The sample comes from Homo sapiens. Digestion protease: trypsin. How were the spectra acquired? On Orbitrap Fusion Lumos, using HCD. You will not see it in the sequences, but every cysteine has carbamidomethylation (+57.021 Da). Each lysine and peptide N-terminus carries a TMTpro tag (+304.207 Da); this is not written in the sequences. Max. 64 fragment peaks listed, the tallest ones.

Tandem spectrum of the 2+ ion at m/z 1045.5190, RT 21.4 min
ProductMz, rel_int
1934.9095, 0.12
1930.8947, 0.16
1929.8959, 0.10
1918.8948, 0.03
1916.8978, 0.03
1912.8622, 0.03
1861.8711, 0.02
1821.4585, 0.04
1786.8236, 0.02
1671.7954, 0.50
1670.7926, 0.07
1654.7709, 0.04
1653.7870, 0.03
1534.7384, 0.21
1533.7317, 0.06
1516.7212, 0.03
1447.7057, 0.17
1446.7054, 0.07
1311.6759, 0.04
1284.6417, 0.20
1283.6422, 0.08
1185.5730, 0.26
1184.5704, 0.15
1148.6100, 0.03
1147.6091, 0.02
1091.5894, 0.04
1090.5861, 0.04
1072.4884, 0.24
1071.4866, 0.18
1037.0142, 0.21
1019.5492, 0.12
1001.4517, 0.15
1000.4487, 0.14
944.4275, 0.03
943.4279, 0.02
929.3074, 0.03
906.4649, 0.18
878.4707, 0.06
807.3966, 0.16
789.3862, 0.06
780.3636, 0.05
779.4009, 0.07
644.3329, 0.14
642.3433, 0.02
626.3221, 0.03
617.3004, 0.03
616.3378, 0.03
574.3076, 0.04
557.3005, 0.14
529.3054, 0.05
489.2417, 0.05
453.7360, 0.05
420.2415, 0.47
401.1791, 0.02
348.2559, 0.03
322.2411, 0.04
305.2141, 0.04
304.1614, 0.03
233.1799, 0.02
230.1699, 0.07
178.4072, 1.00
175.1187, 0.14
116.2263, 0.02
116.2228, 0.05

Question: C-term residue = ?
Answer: R, that is, arginine.

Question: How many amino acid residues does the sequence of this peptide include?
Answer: The peptide is 15 residues long.

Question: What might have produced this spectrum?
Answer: DHSYVIAGYYQANER
How sure: 99%

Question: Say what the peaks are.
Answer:
y1 175.1187
y2 304.1614
whole tag 305.2141
y3-NH3 401.1791
b1 420.2415
y4 489.2417
a2 529.3054
b2 557.3005
b8 2+ 574.3076
a3 616.3378
y5 617.3004
b3-H2O 626.3221
b3 644.3329
a4 779.4009
y6 780.3636
b4-H2O 789.3862
b4 807.3966
a5 878.4707
b5 906.4649
y7 943.4279
y8 1000.4487
y8 13C 1001.4517
b6 1019.5492
y9 1071.4866
b7 1090.5861
b7 13C 1091.5894
b8 1147.6091
y10 1184.5704
y11 1283.6422
y12 1446.7054
y13-NH3 1516.7212
y13 1533.7317
y14 1670.7926

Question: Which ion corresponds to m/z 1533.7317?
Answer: m/z 1533.7317: y13, the last 13 residues (SYVIAGYYQANER), charge 1+.

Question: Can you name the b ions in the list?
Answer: b1, b2, b3, b4, b5, b6, b7 and b8.